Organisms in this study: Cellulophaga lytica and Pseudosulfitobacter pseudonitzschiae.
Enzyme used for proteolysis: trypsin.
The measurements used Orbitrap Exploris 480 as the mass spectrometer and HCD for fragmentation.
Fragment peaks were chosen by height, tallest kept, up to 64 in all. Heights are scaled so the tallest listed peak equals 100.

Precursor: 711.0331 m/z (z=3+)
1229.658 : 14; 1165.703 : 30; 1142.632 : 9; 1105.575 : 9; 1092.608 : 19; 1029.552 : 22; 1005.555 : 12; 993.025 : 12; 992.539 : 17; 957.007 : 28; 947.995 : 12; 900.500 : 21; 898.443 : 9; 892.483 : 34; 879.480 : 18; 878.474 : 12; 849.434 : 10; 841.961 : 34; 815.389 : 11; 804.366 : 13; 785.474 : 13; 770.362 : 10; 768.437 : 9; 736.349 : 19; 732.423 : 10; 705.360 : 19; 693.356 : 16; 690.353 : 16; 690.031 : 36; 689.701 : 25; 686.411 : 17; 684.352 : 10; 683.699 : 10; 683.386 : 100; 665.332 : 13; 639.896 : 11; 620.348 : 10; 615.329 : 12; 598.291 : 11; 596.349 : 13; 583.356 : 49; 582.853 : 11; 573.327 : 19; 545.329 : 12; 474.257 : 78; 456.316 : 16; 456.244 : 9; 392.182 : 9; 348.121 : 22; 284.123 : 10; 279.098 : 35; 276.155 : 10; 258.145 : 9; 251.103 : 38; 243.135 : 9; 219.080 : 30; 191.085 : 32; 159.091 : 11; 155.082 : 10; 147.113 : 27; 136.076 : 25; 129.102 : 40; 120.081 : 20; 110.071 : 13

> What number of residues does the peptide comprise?
18 residues in total.

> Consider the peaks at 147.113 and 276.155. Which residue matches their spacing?
The residue mass of glutamate (E) is 129.043, which matches the gap of 129.042.

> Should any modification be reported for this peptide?
Yes (oxidation on M1).

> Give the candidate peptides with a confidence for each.
1) M(ox)AETPEKVHSFLNELLEK (99%)

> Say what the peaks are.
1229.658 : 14 [y10]; 1165.703 : 30 [none]; 1142.632 : 9 [none]; 1105.575 : 9 [none]; 1092.608 : 19 [y9]; 1029.552 : 22 [none]; 1005.555 : 12 [y8]; 993.025 : 12 [none]; 992.539 : 17 [y17^2]; 957.007 : 28 [y16^2]; 947.995 : 12 [y16-H2O^2]; 900.500 : 21 [none]; 898.443 : 9 [none]; 892.483 : 34 [y15^2]; 879.480 : 18 [none]; 878.474 : 12 [none]; 849.434 : 10 [none]; 841.961 : 34 [y14^2]; 815.389 : 11 [b14^2]; 804.366 : 13 [none]; 785.474 : 13 [none]; 770.362 : 10 [none]; 768.437 : 9 [none]; 736.349 : 19 [none]; 732.423 : 10 [none]; 705.360 : 19 [precursor-NH3^3]; 693.356 : 16 [none]; 690.353 : 16 [none]; 690.031 : 36 [precursor-CH4SO^3 isotope]; 689.701 : 25 [precursor-CH4SO^3]; 686.411 : 17 [none]; 684.352 : 10 [none]; 683.699 : 10 [none]; 683.386 : 100 [none]; 665.332 : 13 [none]; 639.896 : 11 [none]; 620.348 : 10 [none]; 615.329 : 12 [y10^2]; 598.291 : 11 [none]; 596.349 : 13 [none]; 583.356 : 49 [none]; 582.853 : 11 [none]; 573.327 : 19 [none]; 545.329 : 12 [none]; 474.257 : 78 [none]; 456.316 : 16 [none]; 456.244 : 9 [internal TPEK]; 392.182 : 9 [none]; 348.121 : 22 [b3]; 284.123 : 10 [b3-CH4SO]; 279.098 : 35 [none]; 276.155 : 10 [y2]; 258.145 : 9 [y2-H2O]; 251.103 : 38 [none]; 243.135 : 9 [none]; 219.080 : 30 [b2]; 191.085 : 32 [a2]; 159.091 : 11 [none]; 155.082 : 10 [b2-CH4SO]; 147.113 : 27 [y1]; 136.076 : 25 [none]; 129.102 : 40 [y1-H2O]; 120.081 : 20 [Imm-F]; 110.071 : 13 [Imm-H]

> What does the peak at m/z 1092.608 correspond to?
At m/z 1092.608: y9, corresponding to the last 9 residues (SFLNELLEK), charge 1+.

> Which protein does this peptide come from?
Oligopeptidase A (Celly_2107, F0REF3, Cellulophaga lytica), residues 282 to 299.

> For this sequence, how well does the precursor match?
Since the calculated m/z is 711.0295, the error works out to +5.0 ppm.

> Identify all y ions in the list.
y1, y2, y8, y9, y10, y14, y15, y16 and y17.